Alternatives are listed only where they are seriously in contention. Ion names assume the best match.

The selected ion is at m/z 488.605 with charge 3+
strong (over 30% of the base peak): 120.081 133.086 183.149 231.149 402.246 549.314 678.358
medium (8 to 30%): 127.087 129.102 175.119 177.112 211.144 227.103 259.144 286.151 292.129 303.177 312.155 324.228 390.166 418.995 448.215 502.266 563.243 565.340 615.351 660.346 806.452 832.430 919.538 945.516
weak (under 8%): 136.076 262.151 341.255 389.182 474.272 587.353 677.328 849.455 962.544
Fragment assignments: y1 +R (175.119) | y2 +Q (303.177) | y3 +V (402.246) | y4 +F (549.314) | y5 +E (678.358) | y6 +K[Carbamyl] (849.455) | y7 +L (962.544) | b3 +SGF (292.129) | b4 +P (389.182) | b5 +L (502.266) | b6 +L (615.351) | y2-17 (286.151) | y5-18 (660.346) | y6-17 (832.430) | y7-17 (945.516) | a5 (474.272) | a6 (587.353) | internal PL-28 (183.149) | internal PL (211.144) | internal PLL (324.228) | imm F (120.081)
Possible sequences:
1. SGFPLLK[Carbamyl]EFVQR	good
Modified residues: carbamylation on K7; Chemical formula: C68H106N18O18; Intensity explained: 64%; Cleavages seen: 9 of 11; Stretches of unproven order: S1-F3

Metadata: The sample was sourced from Homo sapiens. Spatial proteomics of human lumbar intervertebral discs from a young and an aged cadaver, sampling 11 locations (outer and inner annulus fibrosus, nucleus pulposus and transition zone) across three disc levels to build a reference proteome and describe age-related changes. Sample conditions: material: intervertebral disc; extract: 4M guanidine hydrochloride extract, tryptic peptides; fraction: high pH reversed-phase fraction 2. Proteins were cut into peptides with trypsin. Spectra were acquired by HCD fragmentation; the instrument was Orbitrap Fusion Lumos.